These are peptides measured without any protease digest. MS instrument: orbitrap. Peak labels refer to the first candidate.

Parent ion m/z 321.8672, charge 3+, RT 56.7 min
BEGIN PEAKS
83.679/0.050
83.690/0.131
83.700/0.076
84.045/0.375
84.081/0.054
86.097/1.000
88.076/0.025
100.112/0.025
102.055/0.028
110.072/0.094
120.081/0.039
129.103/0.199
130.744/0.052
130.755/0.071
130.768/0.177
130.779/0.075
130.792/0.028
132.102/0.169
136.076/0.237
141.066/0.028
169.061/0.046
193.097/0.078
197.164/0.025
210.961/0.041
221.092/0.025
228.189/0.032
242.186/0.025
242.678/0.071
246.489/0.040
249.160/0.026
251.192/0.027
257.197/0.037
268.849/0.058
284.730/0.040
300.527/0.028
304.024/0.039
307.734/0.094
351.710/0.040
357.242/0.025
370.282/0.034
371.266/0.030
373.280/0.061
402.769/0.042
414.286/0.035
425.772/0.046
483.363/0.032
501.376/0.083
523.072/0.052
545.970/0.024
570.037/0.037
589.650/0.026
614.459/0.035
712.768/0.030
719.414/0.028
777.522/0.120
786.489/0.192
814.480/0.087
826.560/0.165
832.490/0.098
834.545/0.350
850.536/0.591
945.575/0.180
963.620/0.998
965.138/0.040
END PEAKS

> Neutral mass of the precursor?
Result 962.580 Da; calc: (m/z − 1.00728) × 3.

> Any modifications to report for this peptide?
Modifications to report: none.

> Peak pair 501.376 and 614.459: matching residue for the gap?
That is a gap of 113.083, so it matches leucine or isoleucine (L/I) (residue mass 113.084).

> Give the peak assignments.
84.045,imm. E-H2O
84.081,imm. K-NH3
86.097,imm. L/I
102.055,a1
132.102,y1
136.076,imm. Y
169.061,b2-H2O
242.678,y4-NH3^2+
251.192,y4^2+
307.734,y5^2+
370.282,int IKK
373.280,y3
483.363,y4-H2O
501.376,y4
614.459,y5
719.414,b6
777.522,y6
814.480,b7-H2O
832.490,b7
834.545,y7

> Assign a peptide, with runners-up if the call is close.
- EGYIKKLL 99%